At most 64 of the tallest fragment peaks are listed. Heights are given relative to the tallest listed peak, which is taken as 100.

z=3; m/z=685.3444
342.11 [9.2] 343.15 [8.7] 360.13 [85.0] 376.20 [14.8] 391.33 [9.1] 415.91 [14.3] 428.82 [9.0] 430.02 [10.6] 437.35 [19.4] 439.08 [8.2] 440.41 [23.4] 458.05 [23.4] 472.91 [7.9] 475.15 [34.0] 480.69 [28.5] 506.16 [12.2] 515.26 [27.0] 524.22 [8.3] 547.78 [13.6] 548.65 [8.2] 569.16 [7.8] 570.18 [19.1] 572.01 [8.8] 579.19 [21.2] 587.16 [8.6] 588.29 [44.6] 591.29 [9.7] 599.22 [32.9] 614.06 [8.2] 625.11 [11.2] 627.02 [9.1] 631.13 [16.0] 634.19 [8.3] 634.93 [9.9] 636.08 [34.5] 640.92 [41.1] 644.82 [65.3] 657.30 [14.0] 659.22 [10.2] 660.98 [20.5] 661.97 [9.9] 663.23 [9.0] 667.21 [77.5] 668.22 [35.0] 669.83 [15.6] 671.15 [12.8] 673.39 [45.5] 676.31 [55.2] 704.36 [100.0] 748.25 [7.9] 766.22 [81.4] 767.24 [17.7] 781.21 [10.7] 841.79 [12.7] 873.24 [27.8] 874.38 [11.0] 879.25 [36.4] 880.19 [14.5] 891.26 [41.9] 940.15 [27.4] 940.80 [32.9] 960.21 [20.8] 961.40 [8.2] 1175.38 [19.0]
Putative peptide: (+229.16)-TLNEWSSQIS(+79.97)PDLVR
Reliability: 0.90
Close rivals: nothing close
Modified residues: a TMT 6/10/11-plex tag on the N-terminus and phosphorylation on S10 | Formula: C84[13C]4H142N22[15N]O31P | Calculated monoisotopic mass: 2053.0084 Da | Mass error: +1.4 ppm | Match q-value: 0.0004 | Source protein: Glutamate--cysteine ligase regulatory subunit (Gclm, O09172) | Species: Mus musculus
Assignments: {"599.22": "y5", "766.22": "y6", "879.25": "y7", "440.41": "y7++", "547.78": "y9++", "591.29": "y10++", "873.24": "b5", "524.22": "b7++", "1175.38": "b8", "588.29": "b8++", "644.82": "b9++", "940.80": "b14++", "748.25": "y6-H2O", "515.26": "b7-H2O++", "579.19": "b8-H2O++", "841.79": "b13-H3PO4++", "659.22": "a4", "891.26": "b13++ or b14-H3PO4++", "767.24": "y6 isotope", "874.38": "b5 isotope", "880.19": "y7 isotope"}

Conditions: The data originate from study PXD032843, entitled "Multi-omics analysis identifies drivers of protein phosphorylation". This sample is of Mus musculus origin. Protease for the digest: trypsin. Fragmentation: CID. Low-resolution MS/MS; allow 0.5 m/z on fragment masses.